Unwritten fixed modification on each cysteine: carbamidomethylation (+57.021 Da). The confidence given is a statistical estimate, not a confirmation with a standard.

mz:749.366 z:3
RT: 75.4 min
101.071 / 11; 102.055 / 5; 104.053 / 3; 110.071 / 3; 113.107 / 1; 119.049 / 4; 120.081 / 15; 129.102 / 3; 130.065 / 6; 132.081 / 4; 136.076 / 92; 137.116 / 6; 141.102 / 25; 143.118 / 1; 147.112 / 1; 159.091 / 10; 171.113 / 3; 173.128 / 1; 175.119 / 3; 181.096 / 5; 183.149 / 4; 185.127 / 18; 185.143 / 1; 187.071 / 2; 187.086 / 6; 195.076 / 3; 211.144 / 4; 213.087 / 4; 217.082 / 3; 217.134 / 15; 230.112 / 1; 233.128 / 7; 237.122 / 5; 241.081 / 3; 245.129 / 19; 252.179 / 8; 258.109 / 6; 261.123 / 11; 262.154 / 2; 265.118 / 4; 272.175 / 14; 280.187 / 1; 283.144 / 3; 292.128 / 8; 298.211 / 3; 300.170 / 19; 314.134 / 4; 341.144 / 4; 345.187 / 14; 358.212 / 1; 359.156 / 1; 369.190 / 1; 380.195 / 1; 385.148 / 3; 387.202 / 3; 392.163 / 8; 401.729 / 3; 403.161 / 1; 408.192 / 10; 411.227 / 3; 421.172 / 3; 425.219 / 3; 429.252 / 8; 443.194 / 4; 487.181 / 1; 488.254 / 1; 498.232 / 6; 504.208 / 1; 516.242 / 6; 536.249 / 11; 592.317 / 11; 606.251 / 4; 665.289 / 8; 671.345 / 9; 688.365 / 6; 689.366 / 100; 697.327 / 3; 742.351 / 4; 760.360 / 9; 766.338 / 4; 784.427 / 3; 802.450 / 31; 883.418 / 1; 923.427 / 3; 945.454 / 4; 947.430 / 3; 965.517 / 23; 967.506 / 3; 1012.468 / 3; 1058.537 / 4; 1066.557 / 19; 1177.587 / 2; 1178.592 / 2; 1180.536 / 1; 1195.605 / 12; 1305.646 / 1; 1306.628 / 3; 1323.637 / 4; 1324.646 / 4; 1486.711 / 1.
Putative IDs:
1. IWSEPFYQETYLPYMIR(+10.01) (prob. 99%)
Modified residues: a heavy SILAC label on R17; Monoisotopic mass: 2245.0793 Da; Bond coverage: 14 of 16; Organism: Homo sapiens; Observed mass: 2245.076 Da; Residues the ladder does not order: I1-W2, P5-F6
Fragment annotation: imm Q 101.071, imm E 102.055, imm M 104.053, imm F 120.081, imm Y 136.076, imm W 159.091, int LP-CO 183.149, y1 185.127, int LP 211.144, int SE 217.082, int PF-CO 217.134, int QE-CO 230.112, int PY-CO 233.128, int TY-CO 237.122, int PF 245.129, int QE 258.109, int PY 261.123, int TY 265.118, a2 272.175, int YQ 292.128, y2 298.211, b2 300.170, int SEP 314.134, int QET-H2O 341.144, y5++ 345.187, int QET 359.156, b3-H2O 369.190, int WSE-H2O 385.148, b3 387.202, int PYM 392.163, y6++ 401.729, int WSE 403.161, int PFY 408.192, int YQE 421.172, y3 429.252, b4-H2O 498.232, b4 516.242, int PFYQ 536.249, y4 592.317, int PFYQE 665.289, y5 689.366, b6-H2O 742.351, b6 760.360, int PFYQET 766.338, y6 802.450, b7 923.427, y7 965.517, y8 1066.557, y9-H2O 1177.587, y9-H2O isotope 1178.592, b9 1180.536, y9 1195.605, y10-H2O 1305.646, y10-NH3 1306.628, y11 1486.711

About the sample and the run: Species of origin: Homo sapiens. The sample: strain: HEK293T; material: nuclear extract pull-down; extract: mononucleosome pull-down, in-gel digest; bait: H2AK119ub1 mononucleosome and unmodified H2A mononucleosome mixed. The peptides result from digestion with trypsin. These are HCD spectra acquired on Q Exactive.